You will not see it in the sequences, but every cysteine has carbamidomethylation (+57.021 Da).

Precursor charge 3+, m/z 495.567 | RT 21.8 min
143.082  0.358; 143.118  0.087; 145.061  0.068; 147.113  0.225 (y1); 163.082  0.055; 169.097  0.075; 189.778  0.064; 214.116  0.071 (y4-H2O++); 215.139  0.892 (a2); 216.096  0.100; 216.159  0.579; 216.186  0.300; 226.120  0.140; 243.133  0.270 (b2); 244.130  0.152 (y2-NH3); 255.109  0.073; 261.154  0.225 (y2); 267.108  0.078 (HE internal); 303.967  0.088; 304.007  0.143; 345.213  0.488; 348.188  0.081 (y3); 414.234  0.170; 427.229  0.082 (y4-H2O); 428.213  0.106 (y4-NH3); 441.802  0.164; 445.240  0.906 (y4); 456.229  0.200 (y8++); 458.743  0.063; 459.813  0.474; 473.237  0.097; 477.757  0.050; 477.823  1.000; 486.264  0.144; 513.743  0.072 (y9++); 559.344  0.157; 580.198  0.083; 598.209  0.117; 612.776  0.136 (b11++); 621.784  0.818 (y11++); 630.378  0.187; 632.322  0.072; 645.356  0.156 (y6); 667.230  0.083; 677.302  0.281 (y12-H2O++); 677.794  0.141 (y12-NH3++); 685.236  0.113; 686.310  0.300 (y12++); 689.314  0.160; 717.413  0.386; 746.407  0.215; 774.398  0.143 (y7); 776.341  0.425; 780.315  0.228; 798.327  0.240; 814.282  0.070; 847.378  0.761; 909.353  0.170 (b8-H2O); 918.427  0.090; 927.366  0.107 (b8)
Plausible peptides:
1. LESEDHESIPSNK | almost certain, 99%
Chemical formula: C61H97N17O26; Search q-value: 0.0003; Protein's organism: Danio rerio
Likely interfering peptide: AAASTDYYK (2+), giving b2 143.08, y3 473.24, y5 689.31, y6 776.34, y7 847.38

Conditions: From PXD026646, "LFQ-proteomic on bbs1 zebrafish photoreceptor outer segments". Sample source (organism): Danio rerio. Sample conditions: material: photoreceptor outer segments (retina); genotype: wild type sibling; time: adult, 5 months; extract: sucrose gradient enriched outer segments. The digesting enzyme was trypsin. Fragmentation by HCD; spectra measured on Q Exactive HF.